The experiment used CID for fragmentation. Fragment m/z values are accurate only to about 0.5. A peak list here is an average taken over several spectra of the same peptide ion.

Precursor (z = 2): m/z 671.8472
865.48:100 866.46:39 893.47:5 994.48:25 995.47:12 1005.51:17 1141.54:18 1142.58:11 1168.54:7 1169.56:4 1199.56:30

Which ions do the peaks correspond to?
865.48 -> y8 | 994.48 -> y9 | 1141.54 -> y10 | 1005.51 -> b9 | 1168.54 -> b10 | 866.46 -> y8 13C | 995.47 -> y9 13C | 1142.58 -> y10 13C | 1169.56 -> b10 13C

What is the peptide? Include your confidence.
1. [+144.1021]-GFEGGQTALYR - 99%

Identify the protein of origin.
Large ribosomal subunit protein uL15c (RPL15, P25873), residues 129 to 139.